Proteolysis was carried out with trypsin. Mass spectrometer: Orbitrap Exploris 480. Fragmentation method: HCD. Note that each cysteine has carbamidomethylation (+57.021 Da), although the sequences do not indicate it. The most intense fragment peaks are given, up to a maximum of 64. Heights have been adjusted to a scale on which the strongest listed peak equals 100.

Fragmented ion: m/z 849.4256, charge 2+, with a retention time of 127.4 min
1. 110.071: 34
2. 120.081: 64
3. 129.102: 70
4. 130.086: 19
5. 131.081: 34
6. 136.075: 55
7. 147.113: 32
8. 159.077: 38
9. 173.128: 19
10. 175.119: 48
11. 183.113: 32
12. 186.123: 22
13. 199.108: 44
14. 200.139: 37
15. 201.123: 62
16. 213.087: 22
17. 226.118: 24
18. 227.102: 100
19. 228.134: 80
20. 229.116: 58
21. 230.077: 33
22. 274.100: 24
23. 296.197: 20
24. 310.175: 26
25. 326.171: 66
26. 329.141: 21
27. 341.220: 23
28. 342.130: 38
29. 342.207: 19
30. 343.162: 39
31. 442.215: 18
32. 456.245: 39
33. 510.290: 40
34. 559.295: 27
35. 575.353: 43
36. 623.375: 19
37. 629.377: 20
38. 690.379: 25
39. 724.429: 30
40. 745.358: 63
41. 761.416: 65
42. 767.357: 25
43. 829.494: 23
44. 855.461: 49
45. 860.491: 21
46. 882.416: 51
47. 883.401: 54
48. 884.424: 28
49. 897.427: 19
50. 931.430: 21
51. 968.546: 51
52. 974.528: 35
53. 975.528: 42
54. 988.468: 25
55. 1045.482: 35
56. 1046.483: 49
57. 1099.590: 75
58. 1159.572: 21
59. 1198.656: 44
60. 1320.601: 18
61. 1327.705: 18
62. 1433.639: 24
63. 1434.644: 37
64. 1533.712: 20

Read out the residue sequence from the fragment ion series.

With a charge of 2+, the precursor at m/z 849.4256 amounts to 1696.837 Da as a neutral molecule.

y ladder from the C-terminus, baseline water + proton = 19.018:
y1 147.113: +128.095 = K
y2 310.175: +163.062 = Y
y4 510.290: +200.115 = possibly L/I + S, or T + V (order not shown)
y5 623.375: +113.085 = L/I
y6 724.429: +101.054 = T
y7 855.461: +131.032 = M
y8 968.546: +113.085 = L/I
y9 1099.590: +131.044 = M
y10 1198.656: +99.066 = V
y11 1327.705: +129.049 = E
From the final y ion to the full peptide (MH+): 370.14 = residues not identified by this step

b series, read from the N-terminus, starting from a proton (1.007):
b2 159.077: +158.070 = possibly A + S, or G + T (order not shown)
b3 274.100: +115.023 = D

Joining the ladders at b 274.100 and y 1327.705: 97.05 = P

From these steps alone: <158.070>DPEVMLMTL<200.115>YK. Leu and Ile weigh the same, so both are written L.

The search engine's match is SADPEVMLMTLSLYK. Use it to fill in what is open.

158.070 = SA (calculated 158.069)
200.115 = SL (calculated 200.116)
The peptide's calculated mass is 1696.842 Da.

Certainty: almost certain, 99%
Matched peaks: 147.113 y1; 310.175 y2; 510.290 y4; 623.375 y5; 724.429 y6; 855.461 y7; 968.546 y8; 1099.590 y9; 1198.656 y10; 1327.705 y11; 159.077 b2; 274.100 b3; 129.102 y1-H2O; 130.086 y1-NH3; 1533.712 b14-H2O; 131.081 a2; 326.171 int(PEV); 342.130 int(DPE); 136.075 imm. Y
Further peaks fit a co-eluting peptide: KIISLSQLLQEDSLNVADLSSLR/3 at m/z 848.14, with 175.119 y1; 575.353 y5; 690.379 y6; 761.416 y7; 974.528 y9